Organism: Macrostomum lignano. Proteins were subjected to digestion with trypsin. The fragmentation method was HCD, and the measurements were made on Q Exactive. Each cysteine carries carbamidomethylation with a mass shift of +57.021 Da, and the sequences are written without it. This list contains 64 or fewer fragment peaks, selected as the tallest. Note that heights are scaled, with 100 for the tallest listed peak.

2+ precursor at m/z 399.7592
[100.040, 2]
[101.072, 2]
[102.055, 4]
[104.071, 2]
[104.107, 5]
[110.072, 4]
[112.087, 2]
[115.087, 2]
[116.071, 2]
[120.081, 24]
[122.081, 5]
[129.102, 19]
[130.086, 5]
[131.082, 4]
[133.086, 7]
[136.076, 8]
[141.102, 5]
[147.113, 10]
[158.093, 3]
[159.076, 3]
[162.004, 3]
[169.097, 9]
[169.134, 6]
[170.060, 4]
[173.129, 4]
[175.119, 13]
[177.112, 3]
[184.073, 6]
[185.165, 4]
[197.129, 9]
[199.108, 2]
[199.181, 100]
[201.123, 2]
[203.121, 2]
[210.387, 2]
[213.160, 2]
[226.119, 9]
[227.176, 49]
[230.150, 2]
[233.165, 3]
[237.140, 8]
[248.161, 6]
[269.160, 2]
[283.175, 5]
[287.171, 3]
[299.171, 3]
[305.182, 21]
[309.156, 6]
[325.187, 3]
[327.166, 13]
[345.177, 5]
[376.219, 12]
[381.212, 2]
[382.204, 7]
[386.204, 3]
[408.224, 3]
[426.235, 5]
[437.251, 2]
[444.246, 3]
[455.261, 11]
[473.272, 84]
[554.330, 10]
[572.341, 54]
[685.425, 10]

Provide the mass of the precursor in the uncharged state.
M = (m/z − 1.00728) × 2 = 797.504 Da.

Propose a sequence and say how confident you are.
IIVPAGTK (0.99)

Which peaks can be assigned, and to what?
y1-H2O at 129.10 | y1-NH3 at 130.09 | GT-CO internal at 131.08 | PA-CO internal at 141.10 | y1 at 147.11 | GT internal at 159.08 | PA internal at 169.10 | VP-CO internal at 169.13 | IV-CO internal at 185.17 | VP internal at 197.13 | a2 at 199.18 | IV internal at 213.16 | PAG internal at 226.12 | b2 at 227.18 | y2-H2O at 230.15 | y5²⁺ at 237.14 | y2 at 248.16 | y3-H2O at 287.17 | y3 at 305.18 | VPAG internal at 325.19 | PAGT internal at 327.17 | y4 at 376.22 | y5-H2O at 455.26 | y5 at 473.27 | y6-H2O at 554.33 | y6 at 572.34 | y7 at 685.43